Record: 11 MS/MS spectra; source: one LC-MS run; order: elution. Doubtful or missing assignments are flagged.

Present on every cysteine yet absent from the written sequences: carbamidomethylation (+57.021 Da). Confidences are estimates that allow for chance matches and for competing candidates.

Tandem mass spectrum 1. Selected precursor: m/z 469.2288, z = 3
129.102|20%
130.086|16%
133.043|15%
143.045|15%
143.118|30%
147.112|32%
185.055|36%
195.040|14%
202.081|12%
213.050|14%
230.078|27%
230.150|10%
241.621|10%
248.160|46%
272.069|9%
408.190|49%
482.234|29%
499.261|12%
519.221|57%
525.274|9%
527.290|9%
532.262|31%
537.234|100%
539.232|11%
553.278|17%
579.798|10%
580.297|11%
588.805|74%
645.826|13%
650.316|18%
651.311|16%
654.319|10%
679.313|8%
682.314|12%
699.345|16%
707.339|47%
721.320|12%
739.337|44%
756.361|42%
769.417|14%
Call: DNLRAEGLECTK
Posterior probability: 99%
Stretches of unproven order: A5-E6
Ions assigned: 129.102 is y1-H2O, 130.086 is y1-NH3, 133.043 is imm(C(cam)), 147.112 is y1, 202.081 is a2, 213.050 is b2-NH3, 230.078 is b2, 230.150 is y2-H2O, 241.621 is b4-NH3^2, 248.160 is y2, 408.190 is y3, 482.234 is b4-NH3, 499.261 is b4, 519.221 is y4-H2O, 532.262 is y9^2, 537.234 is y4, 553.278 is b5-NH3, 579.798 is y10-H2O^2, 580.297 is y10-NH3^2, 588.805 is y10^2, 645.826 is y11^2, 650.316 is y5, 682.314 is b6-NH3, 699.345 is b6, 707.339 is y6, 739.337 is b7-NH3, 756.361 is b7

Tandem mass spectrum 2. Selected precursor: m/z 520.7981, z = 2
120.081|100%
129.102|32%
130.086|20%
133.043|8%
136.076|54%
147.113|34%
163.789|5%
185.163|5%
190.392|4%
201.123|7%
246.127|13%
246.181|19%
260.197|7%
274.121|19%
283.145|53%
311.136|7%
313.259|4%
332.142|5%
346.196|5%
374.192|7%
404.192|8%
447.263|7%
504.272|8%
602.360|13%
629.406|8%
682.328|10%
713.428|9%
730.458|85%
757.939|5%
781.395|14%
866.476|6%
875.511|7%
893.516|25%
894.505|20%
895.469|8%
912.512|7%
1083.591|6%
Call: FYTNRVLK
Posterior probability: 99%
Stretches of unproven order: N4-R5
Ions assigned: 120.081 is imm(F), 129.102 is y1-H2O, 130.086 is y1-NH3, 136.076 is imm(Y), 147.113 is y1, 260.197 is y2, 283.145 is a2, 311.136 is b2, 447.263 is y7^2, 629.406 is y5, 682.328 is b5, 713.428 is y6-NH3, 730.458 is y6, 781.395 is b6, 875.511 is y7-H2O, 893.516 is y7

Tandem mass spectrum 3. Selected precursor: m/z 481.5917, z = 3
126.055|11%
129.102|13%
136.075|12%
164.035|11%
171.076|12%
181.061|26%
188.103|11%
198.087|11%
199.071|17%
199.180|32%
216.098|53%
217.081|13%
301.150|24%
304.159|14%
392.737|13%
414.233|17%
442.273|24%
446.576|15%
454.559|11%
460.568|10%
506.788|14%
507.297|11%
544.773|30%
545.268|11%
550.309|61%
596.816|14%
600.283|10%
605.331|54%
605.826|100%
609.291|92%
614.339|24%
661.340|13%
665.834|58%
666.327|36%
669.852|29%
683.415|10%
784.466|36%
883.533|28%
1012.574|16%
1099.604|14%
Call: SQQSEVTRILD(-h2o)GK
Posterior probability: 85%
Stretches of unproven order: S1-Q2, R8-I9, D11-K13
Ions assigned: 129.102 is y1-H2O, 188.103 is a2, 198.087 is b2-H2O, 199.071 is b2-NH3, 216.098 is b2, 217.081 is internal SE, 301.150 is y3, 392.737 is y7^2, 414.233 is y4, 442.273 is y8^2, 506.788 is y9^2, 550.309 is y10^2, 605.331 is y11-H2O^2, 605.826 is y11-NH3^2, 614.339 is y11^2, 669.852 is y12-NH3^2, 683.415 is y6, 784.466 is y7, 883.533 is y8, 1012.574 is y9, 1099.604 is y10

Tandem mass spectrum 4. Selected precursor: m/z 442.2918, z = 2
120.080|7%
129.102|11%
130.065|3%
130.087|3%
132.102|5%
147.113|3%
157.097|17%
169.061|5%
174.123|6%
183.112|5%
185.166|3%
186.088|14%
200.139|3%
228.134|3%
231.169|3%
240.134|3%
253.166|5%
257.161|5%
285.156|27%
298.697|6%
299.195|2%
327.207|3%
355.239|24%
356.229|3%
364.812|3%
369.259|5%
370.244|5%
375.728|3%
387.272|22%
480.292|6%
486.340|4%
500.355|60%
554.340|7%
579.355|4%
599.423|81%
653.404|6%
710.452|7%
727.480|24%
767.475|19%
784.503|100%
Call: VGQVIRVI
Posterior probability: 99%
Stretches of unproven order: none
Ions assigned: 129.102 is a2, 132.102 is y1, 157.097 is b2, 186.088 is internal GQ, 200.139 is internal QV-CO, 228.134 is internal QV, 231.169 is y2, 257.161 is a3, 285.156 is b3, 327.207 is b6^2, 369.259 is y3-H2O, 370.244 is y3-NH3, 387.272 is y3, 500.355 is y4, 599.423 is y5, 653.404 is b6, 710.452 is y6-NH3, 727.480 is y6, 767.475 is y7-NH3, 784.503 is y7

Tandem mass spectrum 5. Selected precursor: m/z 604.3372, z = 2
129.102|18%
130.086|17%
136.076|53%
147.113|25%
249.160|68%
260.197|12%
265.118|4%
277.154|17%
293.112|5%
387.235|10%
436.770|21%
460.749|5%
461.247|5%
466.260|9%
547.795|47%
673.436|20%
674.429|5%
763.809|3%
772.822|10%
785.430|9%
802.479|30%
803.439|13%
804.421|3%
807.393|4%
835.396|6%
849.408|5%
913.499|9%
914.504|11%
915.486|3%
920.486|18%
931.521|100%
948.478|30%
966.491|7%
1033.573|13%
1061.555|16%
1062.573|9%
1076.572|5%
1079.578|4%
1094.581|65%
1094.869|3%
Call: IYEETRGVLK
Posterior probability: 99%
Stretches of unproven order: T5-G7
Ions assigned: 129.102 is y1-H2O, 130.086 is y1-NH3, 136.076 is imm(Y), 147.113 is y1, 249.160 is a2, 260.197 is y2, 265.118 is internal YE-CO, 277.154 is b2, 293.112 is internal YE, 466.260 is y8^2, 547.795 is y9^2, 673.436 is y6, 802.479 is y7, 849.408 is b7, 920.486 is a8, 931.521 is y8, 948.478 is b8, 1033.573 is a9, 1061.555 is b9, 1076.572 is y9-H2O, 1094.581 is y9

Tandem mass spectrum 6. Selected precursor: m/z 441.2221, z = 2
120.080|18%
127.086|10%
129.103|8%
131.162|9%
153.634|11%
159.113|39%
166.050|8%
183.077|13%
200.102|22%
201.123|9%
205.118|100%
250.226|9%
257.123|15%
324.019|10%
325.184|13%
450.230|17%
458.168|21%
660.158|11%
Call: AQGYSGLSV
Posterior probability: 55%
Ions assigned: 183.077 is b2-NH3, 200.102 is b2, 201.123 is internal LS, 205.118 is y2, 257.123 is b3

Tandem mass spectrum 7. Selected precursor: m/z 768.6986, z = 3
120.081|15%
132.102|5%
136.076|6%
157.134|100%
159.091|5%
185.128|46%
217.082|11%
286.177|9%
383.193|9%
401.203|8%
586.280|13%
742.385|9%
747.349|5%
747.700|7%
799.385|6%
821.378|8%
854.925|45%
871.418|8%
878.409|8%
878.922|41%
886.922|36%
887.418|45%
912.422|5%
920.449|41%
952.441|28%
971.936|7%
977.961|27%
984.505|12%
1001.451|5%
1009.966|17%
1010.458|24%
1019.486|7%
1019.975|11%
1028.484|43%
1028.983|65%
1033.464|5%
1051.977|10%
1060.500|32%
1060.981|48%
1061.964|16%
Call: ALTDMPQMRM(ox)ELERPGGNEI
Posterior probability: 55%
Lower-ranked matches: ALTDMPQM(ox)RMELERPGGNEI 15%; ALTDM(ox)PQMRMELERPGGNEI 15%
Too few site-determining ions to place the modification firmly.
Ions assigned (top candidate): 132.102 is y1, 157.134 is a2, 185.128 is b2, 217.082 is internal TD, 286.177 is b3, 383.193 is b4-H2O, 401.203 is b4, 586.280 is y6, 742.385 is y7, 854.925 is y15-CH4SO^2, 871.418 is y8, 878.409 is y15-NH3^2, 886.922 is y15^2, 887.418 is y15^2 isotope, 920.449 is y16-CH4SO^2, 952.441 is y16^2, 977.961 is y17-CH4SO^2, 984.505 is y9, 1001.451 is y17-NH3^2, 1009.966 is y17^2, 1028.484 is y18-CH4SO^2, 1028.983 is y18-CH4SO^2 isotope, 1051.977 is y18-NH3^2, 1060.500 is y18^2

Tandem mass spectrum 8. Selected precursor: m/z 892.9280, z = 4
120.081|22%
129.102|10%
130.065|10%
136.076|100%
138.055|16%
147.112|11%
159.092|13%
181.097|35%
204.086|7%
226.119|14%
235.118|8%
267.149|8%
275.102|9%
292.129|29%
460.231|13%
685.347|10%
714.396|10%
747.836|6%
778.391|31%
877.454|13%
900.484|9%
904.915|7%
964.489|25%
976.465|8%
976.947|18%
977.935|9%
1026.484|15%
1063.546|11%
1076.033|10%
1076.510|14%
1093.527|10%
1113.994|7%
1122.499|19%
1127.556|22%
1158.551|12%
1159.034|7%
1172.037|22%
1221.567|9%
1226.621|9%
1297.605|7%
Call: YQPQPHPQPPPYGHCVTDSGVVYSVGM(ox)QWLK
Posterior probability: 75%
Lower-ranked matches: YQPQPHPQPPPYGHCVTDSGVVYSVGMQW(ox)LK 15%
Too few site-determining ions to place the modification firmly.
Ions assigned (top candidate): 129.102 is y1-H2O, 136.076 is imm(Y), 147.112 is y1, 159.092 is imm(W), 226.119 is internal QP, 235.118 is internal PH, 275.102 is b2-NH3, 292.129 is b2, 460.231 is internal PQPH, 714.396 is y6-CH4SO, 778.391 is y6, 877.454 is y7, 964.489 is y8, 976.465 is b8, 1113.994 is b20-NH3^2, 1122.499 is b20^2, 1127.556 is y9, 1172.037 is b21^2, 1221.567 is b22^2, 1226.621 is y10

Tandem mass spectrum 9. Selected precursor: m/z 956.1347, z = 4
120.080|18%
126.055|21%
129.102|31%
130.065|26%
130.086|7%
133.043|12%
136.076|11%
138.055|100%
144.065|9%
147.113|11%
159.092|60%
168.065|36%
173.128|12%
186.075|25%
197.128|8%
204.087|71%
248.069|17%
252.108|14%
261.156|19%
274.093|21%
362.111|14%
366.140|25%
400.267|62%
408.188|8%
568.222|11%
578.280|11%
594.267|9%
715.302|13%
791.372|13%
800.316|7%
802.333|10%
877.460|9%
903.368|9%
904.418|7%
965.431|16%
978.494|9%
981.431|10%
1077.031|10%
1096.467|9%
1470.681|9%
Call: HNGMQFSTWDNDNDKFEGNCAEQDGSGWWM(ox)NK
Posterior probability: 80%
Lower-ranked matches: HNGMQFSTWDNDNDKFEGNCAEQDGSGWW(ox)MNK 5%
Too few site-determining ions to place the modification firmly.
Ions assigned (top candidate): 120.080 is imm(F), 129.102 is y1-H2O, 130.086 is y1-NH3, 133.043 is imm(C(cam)), 147.113 is y1, 159.092 is imm(W), 252.108 is b2, 261.156 is y2, 408.188 is y3, 568.222 is b5, 594.267 is y4, 715.302 is b6, 802.333 is b7, 903.368 is b8, 981.431 is y8, 1096.467 is y9

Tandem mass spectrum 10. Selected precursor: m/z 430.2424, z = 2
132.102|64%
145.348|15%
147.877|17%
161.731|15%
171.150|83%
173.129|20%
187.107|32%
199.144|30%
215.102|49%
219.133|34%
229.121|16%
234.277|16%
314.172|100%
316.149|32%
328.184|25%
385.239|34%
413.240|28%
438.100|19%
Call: VVDVLDSI
Posterior probability: 98%
Stretches of unproven order: L5-D6
Ions assigned: 132.102 is y1, 171.150 is a2, 187.107 is internal VD-CO, 199.144 is b2, 215.102 is internal VD, 219.133 is y2, 229.121 is internal LD, 314.172 is b3, 316.149 is y3-H2O, 413.240 is b4

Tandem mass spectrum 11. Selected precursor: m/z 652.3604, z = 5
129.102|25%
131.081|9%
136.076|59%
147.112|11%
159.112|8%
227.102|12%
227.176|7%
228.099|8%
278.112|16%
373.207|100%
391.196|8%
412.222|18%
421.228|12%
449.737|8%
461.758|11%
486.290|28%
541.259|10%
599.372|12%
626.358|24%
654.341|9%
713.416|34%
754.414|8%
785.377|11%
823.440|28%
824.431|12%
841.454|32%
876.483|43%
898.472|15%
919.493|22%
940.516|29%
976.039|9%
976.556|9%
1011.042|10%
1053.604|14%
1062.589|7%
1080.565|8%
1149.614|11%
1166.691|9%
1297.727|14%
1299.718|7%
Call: ALRAVDQSVLLMKPDAELSASSVYNLLPEK
Posterior probability: 90%
Stretches of unproven order: A1-D6, K13-E17, S19-A20, S22-V23, P28-E29
Ions assigned: 129.102 is y1-H2O, 136.076 is imm(Y), 147.112 is y1, 227.102 is internal PE, 227.176 is internal LL, 278.112 is internal YN, 373.207 is y3, 391.196 is internal YNL, 412.222 is b8-H2O^2, 421.228 is b8^2, 461.758 is b9-H2O^2, 486.290 is y4, 599.372 is y5, 626.358 is b6, 654.341 is y12^2, 713.416 is y6, 754.414 is b7, 823.440 is b8-H2O, 824.431 is b8-NH3, 841.454 is b8, 876.483 is y7, 919.493 is b17^2, 940.516 is b9, 976.039 is b18^2, 1011.042 is b19-NH3^2, 1053.604 is b10, 1062.589 is y9, 1149.614 is y10, 1166.691 is b11, 1297.727 is b12

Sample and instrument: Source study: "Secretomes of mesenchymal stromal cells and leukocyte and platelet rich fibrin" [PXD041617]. The sample derives from Homo sapiens. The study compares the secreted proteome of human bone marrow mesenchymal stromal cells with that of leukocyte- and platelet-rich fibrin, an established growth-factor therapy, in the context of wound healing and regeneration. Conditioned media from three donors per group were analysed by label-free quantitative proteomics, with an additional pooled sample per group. Conditions of this sample: material: L-PRF conditioned medium; extract: conditioned medium, 3 kDa ultrafiltration. Enzyme: trypsin. Spectra were recorded on LTQ Orbitrap Elite using HCD fragmentation.